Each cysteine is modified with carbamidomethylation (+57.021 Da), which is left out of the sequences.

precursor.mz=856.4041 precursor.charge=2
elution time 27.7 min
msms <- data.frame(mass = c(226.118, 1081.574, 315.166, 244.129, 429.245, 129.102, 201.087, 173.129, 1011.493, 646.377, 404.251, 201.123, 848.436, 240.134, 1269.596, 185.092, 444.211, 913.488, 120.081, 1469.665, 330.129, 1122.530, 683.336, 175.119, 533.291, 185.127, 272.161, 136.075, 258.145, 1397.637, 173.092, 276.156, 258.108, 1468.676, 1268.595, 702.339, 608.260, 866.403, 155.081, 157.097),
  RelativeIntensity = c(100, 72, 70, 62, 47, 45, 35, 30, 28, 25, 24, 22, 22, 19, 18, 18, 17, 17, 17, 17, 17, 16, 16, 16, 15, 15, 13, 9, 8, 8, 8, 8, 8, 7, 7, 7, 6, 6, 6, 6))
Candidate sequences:
  [Carbamyl]-SIAEEQYSDLEKEK (prob. 99%)
Mods: carbamylation on the N-terminus; Chemical formula: C72H114N18O30; Calculated mass: 1710.7948 Da; Precursor mass error: -0.7 ppm; Cleavages seen: 9 of 13; From protein: Rho-associated protein kinase 2 (ROCK2, O75116); Protein positions: 930-943; Protein's organism: Homo sapiens; Neutral mass: 1710.794 Da
Fragment ions:
129.102	y1-H2O+
136.075	imm(Y)
173.092	int AE-CO
185.127	int IA
201.087	int AE
226.118	b2-H2O+
244.129	b2+
258.108	int EQ
258.145	y2-H2O+
276.156	y2+
315.166	b3+
330.129	int AEE
404.251	y3+
444.211	b4+
533.291	y4+
646.377	y5+
848.436	y7+
1011.493	y8+
1122.530	y9-NH3+
1268.595	y10+
1397.637	y11+
1468.676	y12+

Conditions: The biological source of the sample is Homo sapiens. Sample details: material: lung tissue; clinical group: lung squamous cell carcinoma tumor; method: label-free LC-MS/MS, Q Exactive, basic reversed-phase fractionation; fraction: bRPLC fraction 08. Enzymatic digestion was performed using trypsin. Fragmentation method: HCD.